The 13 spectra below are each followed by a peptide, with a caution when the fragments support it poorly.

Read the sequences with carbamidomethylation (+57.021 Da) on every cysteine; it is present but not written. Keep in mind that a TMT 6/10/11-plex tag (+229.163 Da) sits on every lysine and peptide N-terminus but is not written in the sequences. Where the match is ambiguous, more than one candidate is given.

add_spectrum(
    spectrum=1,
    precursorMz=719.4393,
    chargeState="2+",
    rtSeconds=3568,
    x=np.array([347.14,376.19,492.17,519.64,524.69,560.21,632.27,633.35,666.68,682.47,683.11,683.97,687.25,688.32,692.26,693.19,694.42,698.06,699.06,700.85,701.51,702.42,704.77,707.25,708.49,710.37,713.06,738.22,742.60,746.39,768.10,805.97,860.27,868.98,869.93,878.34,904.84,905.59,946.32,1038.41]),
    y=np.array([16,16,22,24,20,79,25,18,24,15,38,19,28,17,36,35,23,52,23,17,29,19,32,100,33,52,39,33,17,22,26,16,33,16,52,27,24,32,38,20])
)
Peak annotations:
- y1, 376.19
- b2, 492.17
- y3, 560.21
- b4, 692.26
- prec-18^2, 710.37
- y5, 746.39
- b6, 878.34
- y7, 946.32
Candidate: YVSISVPSK
P(correct): 90%
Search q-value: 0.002
Species: Mus musculus
Precursor neutral mass: 1436.864 Da

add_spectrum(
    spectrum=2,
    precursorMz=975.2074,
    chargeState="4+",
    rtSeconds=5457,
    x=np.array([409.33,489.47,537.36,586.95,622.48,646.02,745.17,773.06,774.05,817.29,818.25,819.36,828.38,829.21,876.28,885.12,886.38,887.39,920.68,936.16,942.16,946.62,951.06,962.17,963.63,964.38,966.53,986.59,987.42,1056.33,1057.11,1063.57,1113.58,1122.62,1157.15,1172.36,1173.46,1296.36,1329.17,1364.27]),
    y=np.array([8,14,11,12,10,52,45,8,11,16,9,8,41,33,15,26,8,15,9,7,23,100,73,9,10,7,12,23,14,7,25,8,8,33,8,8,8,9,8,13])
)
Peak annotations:
- y5^2, 409.33
- y6^2, 489.47
- b9^2, 537.36
- b11^2, 622.48
- y9^2, 646.02
- y11^2, 745.17
- y5, 817.29
- y5 M+1, 818.25
- y12^2, 828.38
- y13^2, 885.12
- b16^2, 887.39
- y14^2, 920.68
- b17-18^2, 942.16
- prec-98^4, 951.06
- y15^2, 964.38
- b18^2, 986.59
- y17^2, 1063.57
- b10, 1172.36
Candidate: VEEGAEGDGVASNTQVQASALS[+79.9663]PTPSECPESQK
P(correct): 60%
Other possibilities: VEEGAEGDGVASNTQVQASALSPT[+79.9663]PSECPESQK (15%); VEEGAEGDGVASNTQVQAS[+79.9663]ALSPTPSECPESQK (5%); anything else (20%)
Species: Mus musculus
Precursor neutral mass: 3896.800 Da

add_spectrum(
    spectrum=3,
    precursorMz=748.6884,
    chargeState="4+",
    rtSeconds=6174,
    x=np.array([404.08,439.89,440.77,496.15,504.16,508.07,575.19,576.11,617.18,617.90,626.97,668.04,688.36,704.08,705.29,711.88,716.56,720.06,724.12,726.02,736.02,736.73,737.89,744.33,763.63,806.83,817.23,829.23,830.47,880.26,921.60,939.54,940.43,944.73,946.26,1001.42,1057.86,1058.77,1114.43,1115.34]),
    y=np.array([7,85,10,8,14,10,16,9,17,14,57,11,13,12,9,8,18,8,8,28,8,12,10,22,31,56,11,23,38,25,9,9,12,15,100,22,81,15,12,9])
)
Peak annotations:
- b5^2, 439.89
- b6^2, 496.15
- y2, 504.16
- b2, 508.07
- y3, 575.19
- b8^2, 617.18
- b12^3, 626.97
- y4, 704.08
- prec-18^4, 744.33
- b16^3, 763.63
- y5, 817.23
- y12^2, 880.26
- b12^2, 939.54
- y13^2, 944.73
- y14^2, 1001.42
- y15^2, 1057.86
- y8, 1114.43
- y8 M+1, 1115.34
Candidate: YDRVDIIETSVKPSILEAQK
P(correct): 99%
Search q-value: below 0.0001
Species: Mus musculus
Precursor neutral mass: 2990.724 Da

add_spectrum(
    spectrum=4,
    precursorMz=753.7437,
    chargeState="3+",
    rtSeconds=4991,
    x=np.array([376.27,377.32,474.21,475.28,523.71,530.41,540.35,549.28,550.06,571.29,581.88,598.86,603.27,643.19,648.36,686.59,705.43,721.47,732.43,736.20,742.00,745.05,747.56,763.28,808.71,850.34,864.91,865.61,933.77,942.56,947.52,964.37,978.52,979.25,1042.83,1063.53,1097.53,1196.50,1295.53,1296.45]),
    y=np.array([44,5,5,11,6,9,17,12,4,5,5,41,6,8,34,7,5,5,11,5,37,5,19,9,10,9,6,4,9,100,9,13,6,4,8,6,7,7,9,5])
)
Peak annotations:
- y1, 376.27
- y1 M+1, 377.32
- y2, 475.28
- b8-18^2, 540.35
- b8^2, 549.28
- b3, 571.29
- y8^2, 581.88
- b9^2, 598.86
- y3, 603.27
- b10^2, 648.36
- b11^2, 705.43
- prec-18^3, 747.56
- y4, 763.28
- y5, 850.34
- b15^2, 942.56
- y6, 964.37
- y7, 1063.53
- b8, 1097.53
- b9, 1196.50
- b10, 1295.53
- b10 M+1, 1296.45
Candidate: NLNPNDSIVVNSCQVK
P(correct): 99%
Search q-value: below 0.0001
Species: Mus musculus
Precursor neutral mass: 2258.209 Da

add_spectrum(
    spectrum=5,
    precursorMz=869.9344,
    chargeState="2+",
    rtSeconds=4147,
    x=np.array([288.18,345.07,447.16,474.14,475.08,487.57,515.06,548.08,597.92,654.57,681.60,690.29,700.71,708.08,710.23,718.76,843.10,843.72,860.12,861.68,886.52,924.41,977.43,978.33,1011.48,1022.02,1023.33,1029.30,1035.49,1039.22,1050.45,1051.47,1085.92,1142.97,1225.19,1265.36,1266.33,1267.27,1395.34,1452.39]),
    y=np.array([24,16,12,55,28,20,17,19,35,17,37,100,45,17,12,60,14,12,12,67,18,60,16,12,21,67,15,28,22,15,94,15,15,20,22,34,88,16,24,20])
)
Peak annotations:
- y2, 288.18
- b1, 345.07
- y4, 474.14
- b3, 515.06
- prec-17^2, 861.68
- b9, 1265.36
Candidate: DGLWSAYQDGELR
P(correct): 90%
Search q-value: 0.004
Precursor neutral mass: 1737.854 Da

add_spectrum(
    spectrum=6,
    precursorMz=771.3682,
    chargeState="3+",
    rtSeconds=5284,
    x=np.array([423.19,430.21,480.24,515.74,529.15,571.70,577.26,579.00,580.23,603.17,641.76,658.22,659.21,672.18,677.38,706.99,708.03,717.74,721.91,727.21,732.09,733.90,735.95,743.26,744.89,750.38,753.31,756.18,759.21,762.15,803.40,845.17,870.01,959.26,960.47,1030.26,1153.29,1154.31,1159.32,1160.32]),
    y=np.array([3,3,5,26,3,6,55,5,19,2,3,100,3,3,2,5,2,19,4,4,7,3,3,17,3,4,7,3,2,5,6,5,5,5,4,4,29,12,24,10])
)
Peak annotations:
- b7^2, 515.74
- y9^2, 577.26
- y5, 579.00
- b8^2, 580.23
- b3, 603.17
- y10^2, 641.76
- y6, 706.99
- y6 M+1, 708.03
- b4, 732.09
- b5, 845.17
- b6, 959.26
- b7, 1030.26
- y9, 1153.29
- y9 M+1, 1154.31
- b8, 1159.32
- b8 M+1, 1160.32
Candidate: MLEELNAEPWYQGEMSR
P(correct): 99%
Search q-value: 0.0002
Species: Mus musculus
Precursor neutral mass: 2311.083 Da

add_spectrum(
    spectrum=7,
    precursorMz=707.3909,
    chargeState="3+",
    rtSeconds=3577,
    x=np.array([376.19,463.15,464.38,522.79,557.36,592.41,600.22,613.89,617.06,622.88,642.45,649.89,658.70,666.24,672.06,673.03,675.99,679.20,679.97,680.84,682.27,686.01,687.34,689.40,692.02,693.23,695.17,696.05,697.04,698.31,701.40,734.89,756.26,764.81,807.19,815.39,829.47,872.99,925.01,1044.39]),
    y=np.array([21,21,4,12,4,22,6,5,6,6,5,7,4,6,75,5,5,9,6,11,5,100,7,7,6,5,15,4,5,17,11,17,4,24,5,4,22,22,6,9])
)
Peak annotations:
- y1, 376.19
- y2, 463.15
- b8^2, 522.79
- b9-18^2, 557.36
- y3, 592.41
- b11-18^2, 649.89
- b11^2, 658.70
- prec-18^3, 701.40
- b13^2, 764.81
- b14^2, 829.47
- b15^2, 872.99
- b8, 1044.39
Candidate: SGLENTNVSANVLESK
P(correct): 90%
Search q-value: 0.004
Species: Mus musculus
Precursor neutral mass: 2119.151 Da

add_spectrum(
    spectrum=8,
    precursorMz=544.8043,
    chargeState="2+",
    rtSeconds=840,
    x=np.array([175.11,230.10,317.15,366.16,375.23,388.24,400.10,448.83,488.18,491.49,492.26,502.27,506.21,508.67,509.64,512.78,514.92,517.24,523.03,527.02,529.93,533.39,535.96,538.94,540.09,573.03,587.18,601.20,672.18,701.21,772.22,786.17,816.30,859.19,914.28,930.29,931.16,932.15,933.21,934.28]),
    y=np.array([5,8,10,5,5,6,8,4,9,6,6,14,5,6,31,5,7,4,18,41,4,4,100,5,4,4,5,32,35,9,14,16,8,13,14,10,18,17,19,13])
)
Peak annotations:
- y1, 175.11
- b1, 317.15
- b2, 388.24
- y3-17, 400.10
- y4, 488.18
- b3, 502.27
- prec-18^2, 535.96
- y5, 587.18
- b4, 601.20
- b5, 672.18
- y6, 701.21
- y7, 772.22
- b6, 786.17
- b7, 914.28
Candidate: SANVANQR
P(correct): 99%
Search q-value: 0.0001
Species: Mus musculus
Precursor neutral mass: 1087.594 Da

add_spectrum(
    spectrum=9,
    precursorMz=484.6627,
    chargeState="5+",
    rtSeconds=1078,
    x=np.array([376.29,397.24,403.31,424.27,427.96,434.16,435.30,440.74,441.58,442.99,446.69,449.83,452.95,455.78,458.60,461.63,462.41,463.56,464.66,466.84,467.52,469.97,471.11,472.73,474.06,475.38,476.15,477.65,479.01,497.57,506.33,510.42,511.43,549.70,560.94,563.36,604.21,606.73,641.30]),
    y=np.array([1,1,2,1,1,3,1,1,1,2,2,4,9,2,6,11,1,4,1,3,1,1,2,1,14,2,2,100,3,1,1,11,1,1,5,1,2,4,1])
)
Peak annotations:
- b6^2, 449.83
- y7^2, 510.42
- y8^2, 560.94
Candidate: VRPNSDLSNSTGQSPHHK
P(correct): 90%
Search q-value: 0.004
Species: Mus musculus
Precursor neutral mass: 2418.277 Da

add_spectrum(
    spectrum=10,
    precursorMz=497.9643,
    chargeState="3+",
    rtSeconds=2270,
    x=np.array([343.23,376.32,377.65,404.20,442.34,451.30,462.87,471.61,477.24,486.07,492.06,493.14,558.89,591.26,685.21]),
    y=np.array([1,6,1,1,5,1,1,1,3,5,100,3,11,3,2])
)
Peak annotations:
- y1, 376.32
- b7-18^2, 442.34
- y2, 477.24
- prec-18^3, 492.06
- b9^2, 558.89
- y3, 591.26
- b5, 685.21
Candidate: AIATVSENTK
P(correct): 90%
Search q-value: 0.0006
Species: Mus musculus
Precursor neutral mass: 1490.871 Da

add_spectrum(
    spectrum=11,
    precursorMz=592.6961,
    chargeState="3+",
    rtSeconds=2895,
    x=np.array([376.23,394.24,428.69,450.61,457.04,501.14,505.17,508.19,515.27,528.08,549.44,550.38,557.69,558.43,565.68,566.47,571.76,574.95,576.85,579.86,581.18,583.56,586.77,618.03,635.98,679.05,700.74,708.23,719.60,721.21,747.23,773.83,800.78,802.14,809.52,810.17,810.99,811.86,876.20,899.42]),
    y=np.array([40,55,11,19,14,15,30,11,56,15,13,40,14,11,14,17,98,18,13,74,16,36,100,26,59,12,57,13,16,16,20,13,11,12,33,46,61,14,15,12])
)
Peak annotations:
- y1, 376.23
- b3^2, 394.24
- b4^2, 450.61
- y2, 505.17
- b5^2, 515.27
- b6^2, 579.86
- prec-18^3, 586.77
- y3, 618.03
- b7^2, 635.98
- b8^2, 700.74
- y4, 747.23
- y5, 876.20
Candidate: KAELEELEK
P(correct): 99%
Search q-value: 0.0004
Precursor neutral mass: 1775.066 Da

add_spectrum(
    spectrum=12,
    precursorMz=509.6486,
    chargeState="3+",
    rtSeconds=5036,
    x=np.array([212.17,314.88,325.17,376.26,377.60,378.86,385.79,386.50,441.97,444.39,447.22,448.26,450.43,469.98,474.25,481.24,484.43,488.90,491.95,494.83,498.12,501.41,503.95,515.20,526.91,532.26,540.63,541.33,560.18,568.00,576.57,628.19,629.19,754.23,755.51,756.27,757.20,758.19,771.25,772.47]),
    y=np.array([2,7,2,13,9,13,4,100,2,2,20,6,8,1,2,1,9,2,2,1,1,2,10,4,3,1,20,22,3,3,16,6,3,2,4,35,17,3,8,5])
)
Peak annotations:
- y1, 376.26
- b5^2, 378.86
- y5^2, 386.50
- y2, 447.22
- y2 M+1, 448.26
- y6^2, 450.43
- b7^2, 484.43
- b3, 515.20
- b8^2, 540.63
- y3, 560.18
- b9^2, 576.57
- b4, 628.19
- b4 M+1, 629.19
- y5-17, 754.23
- b5, 756.27
- b5 M+1, 757.20
- y5, 771.25
Candidate: GDLIQPNLAK
P(correct): 99%
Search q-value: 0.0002
Species: Mus musculus
Precursor neutral mass: 1525.924 Da

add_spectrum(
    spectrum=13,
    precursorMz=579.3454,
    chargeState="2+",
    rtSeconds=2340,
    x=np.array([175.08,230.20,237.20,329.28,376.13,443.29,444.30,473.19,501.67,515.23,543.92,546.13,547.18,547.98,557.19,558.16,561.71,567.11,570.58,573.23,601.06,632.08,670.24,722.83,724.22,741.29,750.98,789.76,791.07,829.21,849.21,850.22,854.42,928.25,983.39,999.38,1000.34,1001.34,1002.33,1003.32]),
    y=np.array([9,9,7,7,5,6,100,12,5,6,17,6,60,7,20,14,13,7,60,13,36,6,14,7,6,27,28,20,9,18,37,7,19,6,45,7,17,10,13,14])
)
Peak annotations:
- y1, 175.08
- b1, 329.28
- b2, 443.29
- b3, 557.19
- prec-18^2, 570.58
- y5, 601.06
- b4, 670.24
- b5-17, 724.22
- b5, 741.29
- y7, 829.21
- b6, 854.42
- b7, 983.39
Candidate: VNNLALER
P(correct): 99%
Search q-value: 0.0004
Species: Mus musculus
Precursor neutral mass: 1156.676 Da

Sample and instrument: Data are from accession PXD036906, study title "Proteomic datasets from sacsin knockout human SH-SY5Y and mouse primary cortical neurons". Source species: Mus musculus. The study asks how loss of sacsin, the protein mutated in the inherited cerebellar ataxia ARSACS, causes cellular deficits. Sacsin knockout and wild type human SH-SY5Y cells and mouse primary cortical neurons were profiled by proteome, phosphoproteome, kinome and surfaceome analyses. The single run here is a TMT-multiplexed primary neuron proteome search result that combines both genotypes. Proteins were digested with trypsin. MS2 fragmentation method: CID. Expect fragment mass errors of up to 0.5 m/z.